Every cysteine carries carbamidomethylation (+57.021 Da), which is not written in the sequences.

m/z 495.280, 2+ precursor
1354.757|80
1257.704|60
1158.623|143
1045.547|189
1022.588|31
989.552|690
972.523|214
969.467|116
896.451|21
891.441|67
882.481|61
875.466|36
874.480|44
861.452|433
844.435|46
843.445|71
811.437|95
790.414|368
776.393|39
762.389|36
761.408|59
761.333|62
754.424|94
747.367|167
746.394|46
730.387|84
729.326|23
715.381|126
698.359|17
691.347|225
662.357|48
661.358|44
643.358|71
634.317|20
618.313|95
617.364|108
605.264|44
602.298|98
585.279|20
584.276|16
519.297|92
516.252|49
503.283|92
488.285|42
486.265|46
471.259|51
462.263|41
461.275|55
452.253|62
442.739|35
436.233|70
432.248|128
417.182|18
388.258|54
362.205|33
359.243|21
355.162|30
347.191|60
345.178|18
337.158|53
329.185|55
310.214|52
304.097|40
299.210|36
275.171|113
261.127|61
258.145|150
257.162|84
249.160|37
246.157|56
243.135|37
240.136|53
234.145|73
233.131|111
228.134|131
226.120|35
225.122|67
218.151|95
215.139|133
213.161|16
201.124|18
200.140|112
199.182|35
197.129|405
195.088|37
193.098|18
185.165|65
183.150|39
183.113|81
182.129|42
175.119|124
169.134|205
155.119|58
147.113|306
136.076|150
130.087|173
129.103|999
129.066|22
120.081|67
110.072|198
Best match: KAVGDMLQK (prob. 99%)
Chemical formula: C42H76N12O13S | Calculated mass: 988.5376 Da | Share of listed intensity explained: 47% | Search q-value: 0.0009 | Species: Sordaria macrospora
Identified fragments:
y1-H2O 129.103
y1-NH3 130.087
y1 147.113
b2-H2O 182.129
b2-NH3 183.113
b2 200.140
int. AVG 228.134
y2-H2O 257.162
y2-NH3 258.145
y2 275.171
b3 299.210
int. GDM 304.097
y3 388.258
int. GDML 417.182
b5 471.259
p-H2O(2+) 486.265
y4 519.297
b6-NH3 585.279
b6 602.298
y5 634.317
y6 691.347
b7-NH3 698.359
b7 715.381
y7 790.414
b8 843.445
y8-NH3 844.435
y8 861.452
p 989.552

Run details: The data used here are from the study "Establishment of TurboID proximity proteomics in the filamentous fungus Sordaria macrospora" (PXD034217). The origin of the sample is Sordaria macrospora. The sample: material: mycelium; medium: Sordaria Westergaard's medium with 50 nM biotin and 40 mg/L arginine; time: 4 days growth; treatment: biotin boost 10 µM, 30 min; extract: biotin affinity purification (Strep-Tactin). The proteins underwent trypsin digestion. The measurements were made on Q Exactive HF. Multiply charged fragments may be listed at their singly charged m/z, since the data were charge-deconvoluted.